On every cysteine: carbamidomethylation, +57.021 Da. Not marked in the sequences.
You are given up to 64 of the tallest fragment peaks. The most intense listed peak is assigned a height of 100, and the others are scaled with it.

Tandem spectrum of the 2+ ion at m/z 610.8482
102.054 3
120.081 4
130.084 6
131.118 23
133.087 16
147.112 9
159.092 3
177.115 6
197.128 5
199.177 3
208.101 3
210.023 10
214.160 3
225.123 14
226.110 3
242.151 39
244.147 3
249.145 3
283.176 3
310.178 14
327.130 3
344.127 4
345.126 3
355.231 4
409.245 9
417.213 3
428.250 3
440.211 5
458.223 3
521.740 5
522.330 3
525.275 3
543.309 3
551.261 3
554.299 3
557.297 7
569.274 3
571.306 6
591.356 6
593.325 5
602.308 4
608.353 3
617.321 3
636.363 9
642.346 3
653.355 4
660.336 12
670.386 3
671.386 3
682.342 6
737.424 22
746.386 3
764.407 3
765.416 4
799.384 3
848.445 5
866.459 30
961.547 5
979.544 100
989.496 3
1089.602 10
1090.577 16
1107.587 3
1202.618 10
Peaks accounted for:
147.11  y1 +K
310.18  y2 +Y
409.25  y3 +V
522.33  y4 +I
636.36  y5 +N
737.42  y6 +T
866.46  y7 +E
979.54  y8 +L
1107.59  y9 +Q
554.30  y9++
242.15  b2 +LQ
355.23  b3 +L
130.08  y1-NH3
848.45  y7-H2O
961.55  y8-H2O
1089.60  y9-H2O
1090.58  y9-NH3
225.12  b2-NH3
682.34  b6-NH3
428.25  int. TNIV
458.22  int. LETN
102.05  Imm-E
Interpretation: LQLETNIVYK
Confidence in the match: 99%
Modifications: none
Molecular formula: C56H93N13O17
Theoretical neutral mass: 1219.6812 Da
Matched intensity: 60%
Bonds covered: 9 of 9
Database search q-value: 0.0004
Stretches of unproven order: none

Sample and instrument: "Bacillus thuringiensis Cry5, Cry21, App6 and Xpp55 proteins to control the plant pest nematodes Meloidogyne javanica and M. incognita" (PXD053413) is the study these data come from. Derived from Bacillus thuringiensis. Proteins were digested with trypsin. Measurements were performed with TripleTOF 6600 as the instrument.